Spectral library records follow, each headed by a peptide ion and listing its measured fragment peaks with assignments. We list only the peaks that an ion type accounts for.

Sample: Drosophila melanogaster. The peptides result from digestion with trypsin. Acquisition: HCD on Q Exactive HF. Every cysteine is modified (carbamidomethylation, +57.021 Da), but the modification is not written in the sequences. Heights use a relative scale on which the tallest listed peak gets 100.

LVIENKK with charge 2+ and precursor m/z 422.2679
72.082 39 imm(V)
84.045 10 imm(E-H2O)
84.081 14 imm(K-NH3)
86.097 100 imm(L/I)
87.056 1 imm(N)
102.055 3 imm(E)
129.103 28 y1-H2O
130.087 8 y1-NH3
147.113 13 y1
185.165 68 a2
213.160 18 b2
243.146 9 int. NK
275.207 6 y2
316.192 5 y5^2
357.177 2 int. IEN
365.726 4 y6^2
372.226 1 y3-NH3
389.250 10 y3
500.282 4 y4-H2O
518.297 8 y4
631.378 20 y5
730.448 2 y6
Match confidence: 99%

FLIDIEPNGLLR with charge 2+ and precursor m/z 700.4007
120.081 73 imm(F)
175.119 17 y1
201.122 6 int. ID-CO
215.140 4 int. IE-CO
229.117 11 int. ID
233.165 88 a2
243.134 3 int. IE
261.160 71 b2
342.200 7 int. LID
489.269 13 b4
669.405 100 y6
798.443 48 y7
911.527 44 y8
1026.558 78 y9
1139.642 52 y10
Match confidence: 99%